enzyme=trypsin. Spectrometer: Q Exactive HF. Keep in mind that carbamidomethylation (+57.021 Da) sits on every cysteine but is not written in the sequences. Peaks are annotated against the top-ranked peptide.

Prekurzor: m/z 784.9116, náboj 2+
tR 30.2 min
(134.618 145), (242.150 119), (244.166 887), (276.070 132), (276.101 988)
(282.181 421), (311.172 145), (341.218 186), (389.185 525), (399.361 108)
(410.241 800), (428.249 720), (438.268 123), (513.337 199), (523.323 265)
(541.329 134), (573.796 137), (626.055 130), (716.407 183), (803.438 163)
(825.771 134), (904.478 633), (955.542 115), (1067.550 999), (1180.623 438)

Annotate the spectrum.
244.166 is y2; 716.407 is y7; 803.438 is y8; 904.478 is y9; 1067.550 is y10; 1180.623 is y11; 276.101 is b3; 389.185 is b4; 438.268 is b5-CH4SO

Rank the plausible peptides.
1. GAM[Oxidation]IIYTSGTTGRPK	very strong

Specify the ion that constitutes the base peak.
At m/z 1067.550 the ion is y10, which denotes the last 10 residues (YTSGTTGRPK), charge 1+.

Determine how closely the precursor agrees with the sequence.
With a calculated m/z of 784.9087, the error comes to +3.7 ppm.

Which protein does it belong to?
Malonate--CoA ligase ACSF3, mitochondrial (ACSF3, Q4G176), residues 196 to 210.

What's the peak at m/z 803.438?
The ion y8 accounts for m/z 803.438: the last 8 residues (SGTTGRPK), charge 1+.